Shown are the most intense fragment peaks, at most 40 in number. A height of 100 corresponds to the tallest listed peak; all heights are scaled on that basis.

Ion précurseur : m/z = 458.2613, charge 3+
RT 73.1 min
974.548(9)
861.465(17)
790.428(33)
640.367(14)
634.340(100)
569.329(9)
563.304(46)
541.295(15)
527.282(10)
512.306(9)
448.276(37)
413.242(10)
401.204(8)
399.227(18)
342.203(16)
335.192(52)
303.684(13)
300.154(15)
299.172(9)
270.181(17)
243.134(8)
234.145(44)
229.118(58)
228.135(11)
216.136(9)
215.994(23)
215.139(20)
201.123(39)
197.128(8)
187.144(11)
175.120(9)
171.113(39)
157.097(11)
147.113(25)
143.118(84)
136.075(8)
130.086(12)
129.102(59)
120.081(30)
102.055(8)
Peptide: AVVELAGVADITSK [0.99]
Modified residues: none; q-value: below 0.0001; Source protein: Small ribosomal subunit protein uS5 (rpsE, P59125); Residues: 112-125; Precursor neutral mass: 1371.762 Da
Fragment annotation: y1 at 147.113, y2 at 234.145, y3 at 335.192, y4 at 448.276, y5 at 563.304, y6 at 634.340, y8 at 790.428, y9 at 861.465, y10 at 974.548, b2 at 171.113, b3 at 270.181, b4 at 399.227, b5 at 512.306, b7 at 640.367, y1-H2O at 129.102, y1-NH3 at 130.086, y2-H2O at 216.136, a2 at 143.118, int. GV at 157.097, int. IT-CO at 187.144, int. IT-H2O at 197.128, int. VE-CO at 201.123, int. IT at 215.139, int. AGV at 228.135, int. VE at 229.118, int. EL at 243.134, int. AGVA at 299.172, int. ADI at 300.154, int. VEL at 342.203, int. ADIT at 401.204, int. VELA at 413.242, immonium E at 102.055

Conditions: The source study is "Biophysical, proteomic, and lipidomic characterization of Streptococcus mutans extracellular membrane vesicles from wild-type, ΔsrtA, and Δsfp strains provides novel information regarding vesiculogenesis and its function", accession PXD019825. The sample was obtained from Streptococcus mutans serotype C. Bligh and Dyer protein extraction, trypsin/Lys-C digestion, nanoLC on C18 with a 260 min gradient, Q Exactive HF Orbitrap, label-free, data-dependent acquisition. Sample details: material: cytoplasmic membrane; medium: Terleckyj defined medium; genotype: wild type. Proteolytic enzyme: trypsin. The instrument in this experiment was Q Exactive HF.